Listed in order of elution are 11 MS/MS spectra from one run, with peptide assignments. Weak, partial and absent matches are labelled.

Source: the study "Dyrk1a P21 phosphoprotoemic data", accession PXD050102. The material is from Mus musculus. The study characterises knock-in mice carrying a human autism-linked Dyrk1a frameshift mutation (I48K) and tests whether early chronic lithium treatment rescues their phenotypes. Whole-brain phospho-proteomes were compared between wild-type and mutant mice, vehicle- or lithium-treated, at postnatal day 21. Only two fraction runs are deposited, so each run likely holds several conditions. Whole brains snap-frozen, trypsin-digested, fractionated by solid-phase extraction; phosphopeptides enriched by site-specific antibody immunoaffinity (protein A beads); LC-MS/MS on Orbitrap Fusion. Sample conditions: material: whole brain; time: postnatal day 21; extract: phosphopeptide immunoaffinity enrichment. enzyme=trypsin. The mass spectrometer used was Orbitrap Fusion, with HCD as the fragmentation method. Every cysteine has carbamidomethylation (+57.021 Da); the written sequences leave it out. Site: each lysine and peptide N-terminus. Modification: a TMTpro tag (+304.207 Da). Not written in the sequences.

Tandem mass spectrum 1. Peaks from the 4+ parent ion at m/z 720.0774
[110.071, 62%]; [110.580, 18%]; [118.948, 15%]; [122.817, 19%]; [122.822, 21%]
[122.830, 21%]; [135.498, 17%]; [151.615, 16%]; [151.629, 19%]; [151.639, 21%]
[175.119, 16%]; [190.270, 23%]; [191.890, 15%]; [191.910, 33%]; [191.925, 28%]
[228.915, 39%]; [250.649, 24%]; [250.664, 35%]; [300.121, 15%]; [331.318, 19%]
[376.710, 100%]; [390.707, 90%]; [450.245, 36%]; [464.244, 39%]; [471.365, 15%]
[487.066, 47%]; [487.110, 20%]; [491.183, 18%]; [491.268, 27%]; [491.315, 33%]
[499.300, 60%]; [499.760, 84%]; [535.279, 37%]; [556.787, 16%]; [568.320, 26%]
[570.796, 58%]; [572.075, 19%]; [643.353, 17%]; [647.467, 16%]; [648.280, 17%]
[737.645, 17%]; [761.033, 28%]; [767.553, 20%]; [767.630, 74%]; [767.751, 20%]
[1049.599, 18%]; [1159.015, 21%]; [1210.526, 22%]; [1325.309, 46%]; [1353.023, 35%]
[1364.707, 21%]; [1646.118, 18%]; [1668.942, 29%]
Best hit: HSGGHFAAAVQAMDCETHS[Phospho]PQVR
Posterior probability: 0.90
Molecular formula: C111[13C]7H183N36[15N]2O40PS2 | Residues whose order the peaks leave open: H1-G4, V10-S19, P20-V22
Explained peaks: imm H = 110.071, y1 = 175.119, b5 2+ = 390.707, b6 2+ = 464.244, y4 = 499.300, b7 2+ = 499.760, b8 2+ = 535.279, b3-H2O = 568.320, b9 2+ = 570.796, b4 = 643.353, y5-H2O = 648.280, y10-H3PO4 = 1210.526

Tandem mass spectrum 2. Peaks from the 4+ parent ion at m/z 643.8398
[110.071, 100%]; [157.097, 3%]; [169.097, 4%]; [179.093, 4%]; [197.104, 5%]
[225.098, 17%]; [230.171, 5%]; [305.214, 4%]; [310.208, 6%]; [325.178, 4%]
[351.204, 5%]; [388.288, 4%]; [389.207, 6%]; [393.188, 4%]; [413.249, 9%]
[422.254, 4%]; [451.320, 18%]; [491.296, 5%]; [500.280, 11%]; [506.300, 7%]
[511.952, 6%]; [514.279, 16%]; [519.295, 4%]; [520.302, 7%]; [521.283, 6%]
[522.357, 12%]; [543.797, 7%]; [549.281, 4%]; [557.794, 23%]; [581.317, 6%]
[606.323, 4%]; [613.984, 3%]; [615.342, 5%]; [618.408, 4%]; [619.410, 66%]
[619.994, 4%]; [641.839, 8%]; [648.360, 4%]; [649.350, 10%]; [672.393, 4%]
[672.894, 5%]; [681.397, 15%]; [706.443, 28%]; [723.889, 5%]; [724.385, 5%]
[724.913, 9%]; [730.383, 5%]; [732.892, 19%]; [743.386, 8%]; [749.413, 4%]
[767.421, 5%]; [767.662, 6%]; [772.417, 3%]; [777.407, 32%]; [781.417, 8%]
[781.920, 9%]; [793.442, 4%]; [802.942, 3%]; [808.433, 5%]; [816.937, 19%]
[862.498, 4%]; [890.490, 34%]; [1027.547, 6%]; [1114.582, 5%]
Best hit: SQQQLHSPALS[Phospho]PAHSPAK
Posterior probability: 0.95
Molecular formula: C97[13C]14H181N28[15N]4O35P | Residues whose order the peaks leave open: S1-Q2, Q4-S7, P8-S11, P12-A13
Explained peaks: imm H = 110.071, PA internal = 169.097, HS-CO internal = 197.104, HS internal = 225.098, cleaved tag = 305.214, y3 2+ = 310.208, HSPA internal = 393.188, y5-H2O 2+ = 413.249, y5 2+ = 422.254, y1 = 451.320, y7 2+ = 506.300, b2 = 520.302, y2 = 522.357, y3 = 619.410, b3 = 648.360, y11-H3PO4 2+ = 681.397, y4 = 706.443, y12-H3PO4 2+ = 724.913, y11 2+ = 730.383, y13-H3PO4 2+ = 793.442

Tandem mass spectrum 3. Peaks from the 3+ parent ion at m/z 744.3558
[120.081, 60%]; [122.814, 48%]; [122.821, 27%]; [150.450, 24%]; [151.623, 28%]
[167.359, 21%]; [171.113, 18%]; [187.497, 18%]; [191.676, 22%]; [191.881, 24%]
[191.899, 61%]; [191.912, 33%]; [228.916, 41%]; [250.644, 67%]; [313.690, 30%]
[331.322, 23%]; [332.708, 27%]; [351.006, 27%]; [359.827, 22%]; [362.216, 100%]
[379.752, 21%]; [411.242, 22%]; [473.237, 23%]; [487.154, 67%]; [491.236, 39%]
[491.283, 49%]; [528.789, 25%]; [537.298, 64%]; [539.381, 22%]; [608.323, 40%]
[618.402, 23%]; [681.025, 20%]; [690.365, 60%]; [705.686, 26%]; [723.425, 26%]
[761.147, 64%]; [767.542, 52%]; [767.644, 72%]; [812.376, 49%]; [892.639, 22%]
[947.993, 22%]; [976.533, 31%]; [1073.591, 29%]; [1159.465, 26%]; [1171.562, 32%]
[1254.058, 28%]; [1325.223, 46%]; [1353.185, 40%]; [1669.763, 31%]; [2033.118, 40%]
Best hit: STDM[Oxidation]GFTPPSS[Phospho]PPTRPR
Posterior probability: 0.80
Close rivals: STDM[Oxidation]GFTPPS[Phospho]SPPTRPR (0.10)
Same sequence; the site is what is uncertain.
Explained peaks (top candidate): imm F = 120.081, y5 2+ = 313.690, y6 2+ = 362.216, y3-NH3 = 411.242, y10-H3PO4 2+ = 537.298, b3 = 608.323, y6 = 723.425, b5 = 812.376, y9-H3PO4 = 976.533, y10-H3PO4 = 1073.591, y10 = 1171.562

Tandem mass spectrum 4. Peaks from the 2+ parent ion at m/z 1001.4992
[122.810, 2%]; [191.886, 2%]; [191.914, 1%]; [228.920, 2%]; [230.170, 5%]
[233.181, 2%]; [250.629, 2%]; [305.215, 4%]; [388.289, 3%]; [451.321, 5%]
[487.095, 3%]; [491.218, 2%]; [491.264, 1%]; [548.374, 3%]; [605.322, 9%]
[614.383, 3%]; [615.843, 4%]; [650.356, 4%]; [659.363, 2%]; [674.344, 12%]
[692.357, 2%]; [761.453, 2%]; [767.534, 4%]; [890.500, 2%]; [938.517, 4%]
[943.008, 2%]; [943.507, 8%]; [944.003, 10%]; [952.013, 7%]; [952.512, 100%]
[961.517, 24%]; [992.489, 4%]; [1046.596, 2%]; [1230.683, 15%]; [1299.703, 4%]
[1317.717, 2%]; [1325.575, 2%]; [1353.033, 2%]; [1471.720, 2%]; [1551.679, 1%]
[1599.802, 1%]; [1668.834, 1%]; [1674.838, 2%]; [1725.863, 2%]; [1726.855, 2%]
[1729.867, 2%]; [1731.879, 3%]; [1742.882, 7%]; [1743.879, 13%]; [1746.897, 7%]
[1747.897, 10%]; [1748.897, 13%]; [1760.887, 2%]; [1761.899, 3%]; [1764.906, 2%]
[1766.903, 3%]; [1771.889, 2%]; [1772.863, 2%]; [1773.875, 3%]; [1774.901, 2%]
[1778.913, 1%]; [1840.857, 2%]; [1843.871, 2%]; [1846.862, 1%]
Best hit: GQDS[Phospho]PSREFYK
Posterior probability: 0.99
Molecular formula: C73[13C]14H135N18[15N]4O29P | Residues whose order the peaks leave open: G1-D3, P5-S6
Explained peaks: cleaved tag = 305.215, y1 = 451.321, b3 = 605.322, y2 = 614.383, y7 2+ = 615.843, y8-H3PO4 2+ = 650.356, b4-H3PO4 = 674.344, y3 = 761.453, y4 = 890.500, precursor-H3PO4 2+ = 952.512, precursor-H2O 2+ = 992.489, y5 = 1046.596, y7 = 1230.683, y8-H3PO4 = 1299.703, b10 = 1551.679

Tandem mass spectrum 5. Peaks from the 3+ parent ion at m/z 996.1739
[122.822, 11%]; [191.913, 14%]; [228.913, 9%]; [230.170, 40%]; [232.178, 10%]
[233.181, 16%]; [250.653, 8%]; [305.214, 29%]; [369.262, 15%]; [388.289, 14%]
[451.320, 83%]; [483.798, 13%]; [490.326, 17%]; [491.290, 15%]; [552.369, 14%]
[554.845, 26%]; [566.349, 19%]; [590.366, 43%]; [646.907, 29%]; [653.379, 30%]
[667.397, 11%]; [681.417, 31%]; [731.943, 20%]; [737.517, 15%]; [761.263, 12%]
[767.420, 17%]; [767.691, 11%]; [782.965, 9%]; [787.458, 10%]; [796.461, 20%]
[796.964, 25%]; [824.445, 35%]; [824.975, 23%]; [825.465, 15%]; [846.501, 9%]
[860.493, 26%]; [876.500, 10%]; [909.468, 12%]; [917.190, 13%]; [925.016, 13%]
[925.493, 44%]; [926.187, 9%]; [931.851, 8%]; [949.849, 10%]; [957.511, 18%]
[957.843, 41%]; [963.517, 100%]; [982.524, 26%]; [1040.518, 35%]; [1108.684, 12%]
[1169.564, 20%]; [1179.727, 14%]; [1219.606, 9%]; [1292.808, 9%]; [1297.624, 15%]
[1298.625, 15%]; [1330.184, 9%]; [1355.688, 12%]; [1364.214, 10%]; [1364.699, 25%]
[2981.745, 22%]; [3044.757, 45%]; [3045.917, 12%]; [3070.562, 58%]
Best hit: KLEEALS[Phospho]TEGAEDTGNSDK
Posterior probability: 0.95
Molecular formula: C104[13C]21H208N25[15N]6O49P | Residues whose order the peaks leave open: L2-E3, S7-E9, G10-A11
Explained peaks: cleaved tag = 305.214, b1 2+ = 369.262, y1 = 451.320, b3 2+ = 490.326, b4 2+ = 554.845, y2 = 566.349, b5 2+ = 590.366, b6 2+ = 646.907, y3 = 653.379, b7-H3PO4 2+ = 681.417, b8-H3PO4 2+ = 731.943, b1 = 737.517, y4 = 767.420, b9-H3PO4 2+ = 796.461, b9-H3PO4 2+ iso1 = 796.964, y5 = 824.445, b10-H3PO4 2+ = 824.975, b11-H3PO4 2+ = 860.493, b12-H3PO4 2+ = 925.016, y6 = 925.493, precursor-H3PO4 3+ = 963.517, b13-H3PO4 2+ = 982.524, y7 = 1040.518, b4 = 1108.684, y8 = 1169.564, b5 = 1179.727, b18-H3PO4 2+ = 1219.606, b6 = 1292.808, y10 = 1297.624, y10 iso1 = 1298.625

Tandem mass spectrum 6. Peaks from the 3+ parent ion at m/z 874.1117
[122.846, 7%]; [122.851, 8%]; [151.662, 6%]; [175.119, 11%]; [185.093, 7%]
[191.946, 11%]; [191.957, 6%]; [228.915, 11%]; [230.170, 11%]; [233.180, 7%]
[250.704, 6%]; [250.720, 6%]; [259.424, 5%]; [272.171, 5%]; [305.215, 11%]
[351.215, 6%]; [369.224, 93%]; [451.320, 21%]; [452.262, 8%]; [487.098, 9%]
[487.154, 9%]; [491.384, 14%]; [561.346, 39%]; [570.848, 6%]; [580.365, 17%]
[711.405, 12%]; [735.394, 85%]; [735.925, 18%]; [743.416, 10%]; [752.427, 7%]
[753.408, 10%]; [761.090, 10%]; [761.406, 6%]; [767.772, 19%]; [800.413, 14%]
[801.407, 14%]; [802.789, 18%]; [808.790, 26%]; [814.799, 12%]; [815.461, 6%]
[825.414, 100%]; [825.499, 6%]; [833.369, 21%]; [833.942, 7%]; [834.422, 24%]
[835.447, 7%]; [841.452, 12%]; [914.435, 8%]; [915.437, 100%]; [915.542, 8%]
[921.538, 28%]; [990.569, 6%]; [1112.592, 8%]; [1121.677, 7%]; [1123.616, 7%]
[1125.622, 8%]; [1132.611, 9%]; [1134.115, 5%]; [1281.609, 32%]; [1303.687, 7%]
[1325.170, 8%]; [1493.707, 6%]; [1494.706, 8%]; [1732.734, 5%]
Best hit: EVKSS[Phospho]PSES[Phospho]PLMEK
Posterior probability: 0.70
Close rivals: EVKS[Phospho]SPSES[Phospho]PLMEK (0.10); EVKSS[Phospho]PS[Phospho]ESPLMEK (0.05)
Same sequence; the site is what is uncertain.
Explained peaks (top candidate): cleaved tag = 305.215, y1 = 451.320, y5-H2O 2+ = 452.262, b5-H3PO4 2+ = 561.346, y2 = 580.365, y3 = 711.405, b9-H3PO4 2+ = 801.407, precursor-H3PO4 3+ = 841.452, y5 = 921.538, y6-H3PO4 = 990.569, b5-H3PO4 = 1121.677, y9-H3PO4 = 1303.687

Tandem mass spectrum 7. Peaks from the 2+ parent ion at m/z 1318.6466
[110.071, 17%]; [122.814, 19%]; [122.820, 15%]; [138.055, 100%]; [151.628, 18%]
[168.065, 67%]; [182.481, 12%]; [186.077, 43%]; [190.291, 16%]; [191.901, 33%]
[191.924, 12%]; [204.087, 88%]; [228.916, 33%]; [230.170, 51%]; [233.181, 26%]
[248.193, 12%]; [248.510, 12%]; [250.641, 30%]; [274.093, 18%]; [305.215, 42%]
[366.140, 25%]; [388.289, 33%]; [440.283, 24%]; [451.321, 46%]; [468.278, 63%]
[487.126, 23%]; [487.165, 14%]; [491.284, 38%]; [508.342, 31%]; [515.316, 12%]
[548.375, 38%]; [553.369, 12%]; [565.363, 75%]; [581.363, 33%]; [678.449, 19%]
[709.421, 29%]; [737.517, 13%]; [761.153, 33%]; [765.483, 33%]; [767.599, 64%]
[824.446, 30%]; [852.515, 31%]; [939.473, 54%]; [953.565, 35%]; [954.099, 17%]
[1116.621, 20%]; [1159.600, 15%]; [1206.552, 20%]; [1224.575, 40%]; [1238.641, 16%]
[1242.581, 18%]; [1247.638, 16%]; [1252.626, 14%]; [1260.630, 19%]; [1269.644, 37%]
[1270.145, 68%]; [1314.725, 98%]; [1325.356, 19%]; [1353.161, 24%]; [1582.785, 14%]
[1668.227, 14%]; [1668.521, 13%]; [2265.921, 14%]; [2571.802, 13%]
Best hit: YLQDDTS[Phospho]DPTYTSSLGGK
Posterior probability: 0.60
Close rivals: YLQDDT[Phospho]SDPTYTSSLGGK (0.40)
Same sequence; the site is what is uncertain.
Explained peaks (top candidate): cleaved tag = 305.215, a1 = 440.283, y1 = 451.321, b1 = 468.278, y2 = 508.342, a2 = 553.369, y3 = 565.363, b2 = 581.363, y4 = 678.449, b3 = 709.421, y5 = 765.483, b4 = 824.446, y6 = 852.515, b5 = 939.473, y7 = 953.565, y8 = 1116.621, b8-H3PO4 = 1224.575, precursor-H3PO4 2+ = 1269.644, precursor-H3PO4 2+ iso1 = 1270.145, y10 = 1314.725

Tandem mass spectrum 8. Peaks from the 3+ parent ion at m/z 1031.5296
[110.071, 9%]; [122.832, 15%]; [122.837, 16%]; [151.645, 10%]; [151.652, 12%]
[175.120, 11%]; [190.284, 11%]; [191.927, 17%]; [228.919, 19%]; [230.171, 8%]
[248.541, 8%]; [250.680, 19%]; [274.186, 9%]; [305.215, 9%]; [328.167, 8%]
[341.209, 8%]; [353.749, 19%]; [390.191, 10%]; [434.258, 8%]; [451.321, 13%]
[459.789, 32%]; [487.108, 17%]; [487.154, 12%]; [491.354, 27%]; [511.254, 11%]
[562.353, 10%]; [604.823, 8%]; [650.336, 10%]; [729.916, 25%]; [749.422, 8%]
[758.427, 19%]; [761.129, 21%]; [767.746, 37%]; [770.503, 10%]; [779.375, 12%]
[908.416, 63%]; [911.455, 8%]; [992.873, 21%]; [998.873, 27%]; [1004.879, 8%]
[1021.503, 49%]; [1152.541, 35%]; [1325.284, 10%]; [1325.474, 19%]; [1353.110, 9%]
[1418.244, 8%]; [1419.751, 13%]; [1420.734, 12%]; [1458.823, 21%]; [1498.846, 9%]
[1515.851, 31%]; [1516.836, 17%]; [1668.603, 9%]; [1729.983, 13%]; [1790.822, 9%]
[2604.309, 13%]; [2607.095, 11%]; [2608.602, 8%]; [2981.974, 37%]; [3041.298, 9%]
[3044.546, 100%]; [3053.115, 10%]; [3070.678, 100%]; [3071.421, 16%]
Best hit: ESEEEIMLTLGPSSSLS[Phospho]PDKVR
Posterior probability: 0.60
Close rivals: ESEEEIMLTLGPSSS[Phospho]LSPDKVR (0.15); ESEEEIMLTLGPSS[Phospho]SLSPDKVR (0.10); ESEEEIMLTLGPS[Phospho]SSLSPDKVR (0.10)
Same sequence; the site is what is uncertain.
Explained peaks (top candidate): y1 = 175.120, y2 = 274.186, cleaved tag = 305.215, y3 2+ = 353.749, b1 = 434.258, y5 2+ = 459.789, b3 = 650.336, y11-H3PO4 2+ = 729.916, y12-H3PO4 2+ = 758.427, b4 = 779.375, b5 = 908.416, precursor-H3PO4 3+ = 998.873, b6 = 1021.503, b7 = 1152.541, y11-H3PO4 = 1458.823, y12-H3PO4 = 1515.851, y14-H3PO4 = 1729.983

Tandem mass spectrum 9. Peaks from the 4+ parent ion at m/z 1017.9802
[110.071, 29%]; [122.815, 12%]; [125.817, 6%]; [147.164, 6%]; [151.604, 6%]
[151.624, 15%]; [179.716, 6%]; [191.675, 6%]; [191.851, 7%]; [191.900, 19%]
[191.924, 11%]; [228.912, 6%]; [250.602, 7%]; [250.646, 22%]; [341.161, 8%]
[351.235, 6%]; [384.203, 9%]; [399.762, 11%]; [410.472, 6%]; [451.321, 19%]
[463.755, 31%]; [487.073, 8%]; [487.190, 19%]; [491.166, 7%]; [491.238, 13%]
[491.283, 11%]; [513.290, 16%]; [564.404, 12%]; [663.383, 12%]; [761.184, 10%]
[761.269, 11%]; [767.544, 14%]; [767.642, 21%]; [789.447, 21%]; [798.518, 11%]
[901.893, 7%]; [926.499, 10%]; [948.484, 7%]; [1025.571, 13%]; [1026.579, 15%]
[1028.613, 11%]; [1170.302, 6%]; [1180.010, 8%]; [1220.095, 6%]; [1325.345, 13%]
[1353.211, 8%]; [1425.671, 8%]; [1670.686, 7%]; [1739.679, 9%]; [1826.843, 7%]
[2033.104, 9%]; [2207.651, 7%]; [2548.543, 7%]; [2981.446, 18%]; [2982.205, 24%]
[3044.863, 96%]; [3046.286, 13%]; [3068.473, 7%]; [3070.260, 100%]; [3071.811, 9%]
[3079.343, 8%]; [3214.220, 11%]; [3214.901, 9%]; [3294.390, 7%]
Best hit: DALANHVPAGWPDES[Phospho]LAGS[Phospho]DSEELDTEPHLK
Posterior probability: 0.35
Close rivals: DALANHVPAGWPDES[Phospho]LAGSDS[Phospho]EELDTEPHLK (0.30); DALANHVPAGWPDESLAGS[Phospho]DS[Phospho]EELDTEPHLK (0.25)
Same sequence; the site is what is uncertain.
Explained peaks (top candidate): imm H = 110.071, GWP internal = 341.161, y3 2+ = 351.235, y4 2+ = 399.762, y1 = 451.321, b6 2+ = 463.755, b2 = 491.283, b7 2+ = 513.290, y2 = 564.404, b5 = 789.447, y4 = 798.518, b6 = 926.499, b7 = 1025.571, b7 iso1 = 1026.579, y6 = 1028.613

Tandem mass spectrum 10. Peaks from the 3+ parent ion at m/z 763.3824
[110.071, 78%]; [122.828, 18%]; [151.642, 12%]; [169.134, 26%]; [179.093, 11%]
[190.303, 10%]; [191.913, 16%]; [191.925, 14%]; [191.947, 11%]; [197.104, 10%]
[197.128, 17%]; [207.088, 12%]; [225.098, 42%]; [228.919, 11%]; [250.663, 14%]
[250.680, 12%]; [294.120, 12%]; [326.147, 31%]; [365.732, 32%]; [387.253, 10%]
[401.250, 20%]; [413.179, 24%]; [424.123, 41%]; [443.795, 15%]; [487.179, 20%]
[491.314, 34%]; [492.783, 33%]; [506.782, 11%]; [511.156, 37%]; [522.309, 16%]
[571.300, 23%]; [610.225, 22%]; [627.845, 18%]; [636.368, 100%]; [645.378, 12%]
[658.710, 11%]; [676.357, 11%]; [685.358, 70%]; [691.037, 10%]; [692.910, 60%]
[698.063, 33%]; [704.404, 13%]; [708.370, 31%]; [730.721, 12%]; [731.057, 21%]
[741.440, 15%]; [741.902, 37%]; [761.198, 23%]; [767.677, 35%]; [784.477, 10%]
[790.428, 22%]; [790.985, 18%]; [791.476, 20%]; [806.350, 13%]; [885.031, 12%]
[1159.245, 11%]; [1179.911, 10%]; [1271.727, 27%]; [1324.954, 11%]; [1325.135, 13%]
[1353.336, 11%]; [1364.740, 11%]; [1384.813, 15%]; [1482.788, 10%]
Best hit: SRLS[Phospho]AIEIDIPVVSHS[Phospho]T
Posterior probability: 0.45
Close rivals: S[Phospho]RLSAIEIDIPVVSHS[Phospho]T (0.40)
Same sequence; the site is what is uncertain.
Explained peaks (top candidate): imm H = 110.071, PV-CO internal = 169.134, SH-CO internal = 197.104, PV internal = 197.128, SH-H2O internal = 207.088, SH internal = 225.098, y3-H3PO4 = 326.147, b4-H3PO4 2+ = 365.732, b5-H3PO4 2+ = 401.250, y4-H3PO4 = 413.179, y3 = 424.123, b6 2+ = 506.782, y4 = 511.156, b7-H3PO4 2+ = 522.309, b7 2+ = 571.300, y5 = 610.225, b8 2+ = 627.845, b9-H3PO4 2+ = 636.368, b9-H2O 2+ = 676.357, b9 2+ = 685.358, b10-H3PO4 2+ = 692.910, y7-H3PO4 = 708.370, precursor-H3PO4 3+ = 730.721, precursor-H3PO4 3+ iso1 = 731.057, b11-H3PO4 2+ = 741.440, b10 2+ = 741.902, b11 2+ = 790.428, b12-H3PO4 2+ = 790.985, y7 = 806.350, b9-H3PO4 = 1271.727, b10-H3PO4 = 1384.813, b10 = 1482.788

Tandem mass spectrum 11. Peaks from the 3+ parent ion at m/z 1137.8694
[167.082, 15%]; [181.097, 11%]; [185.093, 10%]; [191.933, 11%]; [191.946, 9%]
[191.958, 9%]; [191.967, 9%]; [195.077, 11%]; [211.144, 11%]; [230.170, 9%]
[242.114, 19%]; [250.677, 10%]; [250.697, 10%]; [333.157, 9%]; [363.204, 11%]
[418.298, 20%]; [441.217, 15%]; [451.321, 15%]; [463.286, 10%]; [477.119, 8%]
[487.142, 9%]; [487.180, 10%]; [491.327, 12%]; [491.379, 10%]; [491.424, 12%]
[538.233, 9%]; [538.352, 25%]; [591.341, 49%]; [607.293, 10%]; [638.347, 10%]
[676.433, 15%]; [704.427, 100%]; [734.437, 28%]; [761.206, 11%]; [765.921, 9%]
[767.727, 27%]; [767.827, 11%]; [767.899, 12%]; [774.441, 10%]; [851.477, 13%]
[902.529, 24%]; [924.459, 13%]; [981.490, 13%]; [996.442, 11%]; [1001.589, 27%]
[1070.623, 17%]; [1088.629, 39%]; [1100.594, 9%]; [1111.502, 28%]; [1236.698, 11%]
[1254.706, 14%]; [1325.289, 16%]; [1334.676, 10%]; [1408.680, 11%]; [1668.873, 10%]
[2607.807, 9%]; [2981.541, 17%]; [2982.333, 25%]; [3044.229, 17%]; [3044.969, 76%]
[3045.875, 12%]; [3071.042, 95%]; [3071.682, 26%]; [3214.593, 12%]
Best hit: GTQLPTVSPS[Phospho]PPVM[Oxidation]IPTVPHTEYIEGS[Phospho]P
Posterior probability: 0.80
Close rivals: GTQLPTVSPS[Phospho]PPVM[Oxidation]IPTVPHT[Phospho]EYIEGSP (0.05)
Same sequence; the site is what is uncertain.
Explained peaks (top candidate): y2-H3PO4 = 185.093, y3-H3PO4 = 242.114, PPVM[Oxidation] internal = 441.217, b2 = 463.286, b3 = 591.341, a4 = 676.433, b4 = 704.427, b6 = 902.529, y18-H3PO4 2+ = 981.490, b7 = 1001.589, b8-H2O = 1070.623, b8 = 1088.629, y10-H3PO4 = 1111.502, b10-H3PO4 = 1254.706, b10-H2O = 1334.676, y13-H3PO4 = 1408.680